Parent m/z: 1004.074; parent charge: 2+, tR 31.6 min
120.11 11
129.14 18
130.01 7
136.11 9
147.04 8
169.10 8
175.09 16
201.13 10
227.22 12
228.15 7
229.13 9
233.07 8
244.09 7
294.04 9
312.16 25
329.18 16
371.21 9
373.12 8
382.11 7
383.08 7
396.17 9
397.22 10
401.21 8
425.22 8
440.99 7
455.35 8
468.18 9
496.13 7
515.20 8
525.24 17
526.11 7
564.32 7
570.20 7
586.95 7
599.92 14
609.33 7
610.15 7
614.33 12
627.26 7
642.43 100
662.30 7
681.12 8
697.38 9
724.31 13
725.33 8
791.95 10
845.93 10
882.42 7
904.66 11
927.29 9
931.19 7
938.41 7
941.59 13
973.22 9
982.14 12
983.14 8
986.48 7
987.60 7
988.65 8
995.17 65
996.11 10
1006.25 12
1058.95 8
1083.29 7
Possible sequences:
  PTLIALDASLSMLRPVPGR (prob. 0.99)
Chemical formula: C89H155N25O25S
Explained intensity: 45%
Source protein: Integrator complex subunit 14 (IntS14, Q9VPY0)
Location: 2-20
Organism: Drosophila melanogaster
Order not shown by the fragments: P1-L3, A8-S9, L10-R14, P15-V16, P17-G18
Assigned peaks:
mz,ion
175.09,y1
329.18,y3
525.24,y5
642.43,y12^2
791.95,y15^2
312.16,b3
425.22,b4
496.13,b5
609.33,b6
724.31,b7
882.42,b9
294.04,b3-H2O
397.22,a4
468.18,a5
995.17,parent-H2O^2
526.11,y5+i
725.33,b7+i

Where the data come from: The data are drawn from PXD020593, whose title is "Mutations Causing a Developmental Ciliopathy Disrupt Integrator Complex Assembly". Species in the dataset: Drosophila melanogaster and Homo sapiens. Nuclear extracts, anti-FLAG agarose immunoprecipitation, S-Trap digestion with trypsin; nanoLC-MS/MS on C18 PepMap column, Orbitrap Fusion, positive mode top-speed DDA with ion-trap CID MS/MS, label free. Enzyme used for proteolysis: trypsin. Mass spectrometer used: Orbitrap Fusion. Low-resolution MS/MS; allow 0.5 m/z on fragment masses.